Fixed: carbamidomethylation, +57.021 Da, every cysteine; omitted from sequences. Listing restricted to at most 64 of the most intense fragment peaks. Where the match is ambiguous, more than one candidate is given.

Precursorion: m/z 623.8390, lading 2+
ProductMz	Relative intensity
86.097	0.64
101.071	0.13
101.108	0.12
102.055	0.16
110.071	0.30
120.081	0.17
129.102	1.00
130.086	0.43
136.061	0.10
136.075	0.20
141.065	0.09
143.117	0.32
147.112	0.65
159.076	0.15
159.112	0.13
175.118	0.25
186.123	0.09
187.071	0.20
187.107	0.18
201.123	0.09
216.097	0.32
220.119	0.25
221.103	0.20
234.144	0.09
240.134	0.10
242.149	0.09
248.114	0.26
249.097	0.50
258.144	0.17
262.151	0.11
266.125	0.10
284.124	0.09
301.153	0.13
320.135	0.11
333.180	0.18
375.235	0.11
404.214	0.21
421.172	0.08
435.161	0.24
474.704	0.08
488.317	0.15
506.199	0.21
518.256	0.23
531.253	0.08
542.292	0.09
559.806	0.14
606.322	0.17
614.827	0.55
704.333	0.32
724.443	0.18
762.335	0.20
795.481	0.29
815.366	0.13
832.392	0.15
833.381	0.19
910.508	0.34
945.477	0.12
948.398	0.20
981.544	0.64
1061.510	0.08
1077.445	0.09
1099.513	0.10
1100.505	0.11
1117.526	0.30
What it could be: {"QHADAVHLISR": "99%"}
Modified residues: none
Chemical formula: C53H87N19O16
Monoisotopic mass: 1245.6578 Da
Organism: Mus musculus
Neutral mass: 1245.663 Da
Residues the ladder does not order: V6-H7
Ion assignments:
y1	175.12
y2	262.15
y3	375.24
y4	488.32
y6	724.44
y7	795.48
y8	910.51
y9	981.54
y10^2	559.81
b2	266.13
b2-H2O	248.11
b2-NH3	249.10
b3-NH3	320.14
b4-NH3	435.16
b5-NH3	506.20
a1	101.07
p-H2O^2	614.83
L/I immonium	86.10
H immonium	110.07
Looks chimeric with: KGDLQWNAGEK, 2+, precursor 623.31. Ions: y1 147.11, b2 186.12, y4 404.21, y5 518.26, b5 542.29, y6 704.33, y7 832.39, y8 945.48, b10 1099.51, y10 1117.53

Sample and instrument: Species of origin: Mus musculus. Experimental condition: genotype: wild type. For digestion, trypsin was used. For these measurements the instrument was Q Exactive Plus and fragmentation was done by HCD.